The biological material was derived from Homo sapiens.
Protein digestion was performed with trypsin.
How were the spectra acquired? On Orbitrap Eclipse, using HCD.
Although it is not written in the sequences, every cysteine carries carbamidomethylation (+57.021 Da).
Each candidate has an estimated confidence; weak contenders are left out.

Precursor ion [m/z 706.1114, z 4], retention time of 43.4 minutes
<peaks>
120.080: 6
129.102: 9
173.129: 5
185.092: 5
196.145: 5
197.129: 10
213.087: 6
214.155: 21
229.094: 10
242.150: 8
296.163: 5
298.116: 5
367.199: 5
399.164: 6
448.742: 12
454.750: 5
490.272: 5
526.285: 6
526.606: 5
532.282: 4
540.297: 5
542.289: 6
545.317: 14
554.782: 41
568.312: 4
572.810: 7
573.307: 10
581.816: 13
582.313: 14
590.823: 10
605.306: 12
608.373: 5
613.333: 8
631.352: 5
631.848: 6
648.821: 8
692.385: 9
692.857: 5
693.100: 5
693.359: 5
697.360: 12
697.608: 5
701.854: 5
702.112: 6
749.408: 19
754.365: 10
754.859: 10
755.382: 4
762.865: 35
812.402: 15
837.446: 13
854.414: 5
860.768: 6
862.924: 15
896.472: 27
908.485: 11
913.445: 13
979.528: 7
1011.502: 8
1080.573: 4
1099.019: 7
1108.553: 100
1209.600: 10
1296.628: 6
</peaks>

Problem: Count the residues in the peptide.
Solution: 28 amino acid residues.

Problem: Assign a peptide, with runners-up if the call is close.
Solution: QIAAKIGGDAATTVNNSTPDFGFGGQKR - 99%

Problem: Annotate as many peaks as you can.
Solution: imm(F) 120.080, internal-PD-CO 185.092, internal-PD 213.087, a2+ 214.155, internal-NN 229.094, b2+ 242.150, b3-NH3+ 296.163, b4-NH3+ 367.199, y8++ 448.742, b10-NH3++ 454.750, b12-H2O++ 540.297, y5+ 545.317, y10++ 554.782, b13-H2O++ 590.823, y11++ 605.306, b6-NH3+ 608.373, y12++ 648.821, y6+ 692.385, precursor-NH3++++ 701.854, y7+ 749.408, y14++ 762.865, y15++ 812.402, b9-NH3+ 837.446, y16-NH3++ 854.414, y26+++ 860.768, y16++ 862.924, y8+ 896.472, b10-NH3+ 908.485, y17++ 913.445, b11-NH3+ 979.528, y9+ 1011.502, b12-NH3+ 1080.573, y22++ 1099.019, y10+ 1108.553, y11+ 1209.600, y12+ 1296.628